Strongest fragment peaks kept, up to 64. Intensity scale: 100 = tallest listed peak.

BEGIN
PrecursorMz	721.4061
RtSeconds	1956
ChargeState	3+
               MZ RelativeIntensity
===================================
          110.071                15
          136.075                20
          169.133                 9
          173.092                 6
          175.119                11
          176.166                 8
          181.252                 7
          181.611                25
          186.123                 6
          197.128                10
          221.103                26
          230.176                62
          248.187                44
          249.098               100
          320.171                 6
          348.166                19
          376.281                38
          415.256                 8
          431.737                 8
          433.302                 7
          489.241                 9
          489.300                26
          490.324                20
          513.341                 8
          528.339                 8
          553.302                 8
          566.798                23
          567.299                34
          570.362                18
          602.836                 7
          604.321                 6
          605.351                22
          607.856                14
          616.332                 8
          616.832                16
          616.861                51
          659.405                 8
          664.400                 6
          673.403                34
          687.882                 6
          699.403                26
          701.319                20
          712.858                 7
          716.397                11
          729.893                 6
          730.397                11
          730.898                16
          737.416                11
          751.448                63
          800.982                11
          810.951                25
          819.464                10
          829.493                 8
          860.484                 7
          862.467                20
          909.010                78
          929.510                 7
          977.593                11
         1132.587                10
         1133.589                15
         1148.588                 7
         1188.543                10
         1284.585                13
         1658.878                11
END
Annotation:
imm Y: 136.075
y1: 376.281
y2: 490.324
b7^2: 566.798
y3: 605.351
b8^2: 616.332
b10^2: 729.893
b10^2 isotope: 730.397
b10^2 2nd isotope: 730.898
b7: 1132.587
Match: (tmt)-LRDEYPEVLNVDNK(tmt) - 0.70
Measured neutral mass: 2161.196 Da

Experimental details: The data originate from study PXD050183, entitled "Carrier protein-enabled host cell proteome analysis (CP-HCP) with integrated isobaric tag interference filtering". Sample origin: Escherichia coli. Experimental condition: strain: DH5-alpha; material: cell lysate digest; medium: LB broth. The protein sample was treated with trypsin for digestion. Recorded with HCD fragmentation (instrument: Orbitrap Fusion).